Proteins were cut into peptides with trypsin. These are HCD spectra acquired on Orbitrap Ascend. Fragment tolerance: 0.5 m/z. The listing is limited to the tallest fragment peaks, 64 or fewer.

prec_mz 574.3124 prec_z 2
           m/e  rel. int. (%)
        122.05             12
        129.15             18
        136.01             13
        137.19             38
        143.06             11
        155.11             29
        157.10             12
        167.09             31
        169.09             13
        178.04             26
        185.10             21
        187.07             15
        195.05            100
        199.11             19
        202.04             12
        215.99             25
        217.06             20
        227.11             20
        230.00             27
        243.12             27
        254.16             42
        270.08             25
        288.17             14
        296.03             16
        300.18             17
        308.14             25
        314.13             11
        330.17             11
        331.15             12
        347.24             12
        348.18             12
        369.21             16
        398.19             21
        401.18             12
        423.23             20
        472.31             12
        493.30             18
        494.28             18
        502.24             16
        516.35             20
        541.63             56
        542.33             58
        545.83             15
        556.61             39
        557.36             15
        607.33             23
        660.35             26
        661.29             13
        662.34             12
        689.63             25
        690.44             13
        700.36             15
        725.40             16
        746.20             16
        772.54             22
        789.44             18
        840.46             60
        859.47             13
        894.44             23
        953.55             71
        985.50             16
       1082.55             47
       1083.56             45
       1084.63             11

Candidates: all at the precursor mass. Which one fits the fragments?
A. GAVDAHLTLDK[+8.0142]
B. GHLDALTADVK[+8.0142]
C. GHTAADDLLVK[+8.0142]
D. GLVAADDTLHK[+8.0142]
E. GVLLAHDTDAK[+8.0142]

Choice B, GHLDALTADVK[+8.0142].

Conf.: 0.99
Ion assignments:
y1 155.11
y2 254.16
y3 369.21
y7 725.40
y8 840.46
y9 953.55
y10²⁺ 545.83
b2 195.05
b3 308.14
b4 423.23
b6 607.33
b9 894.44
y1-H2O 137.19
a2 167.09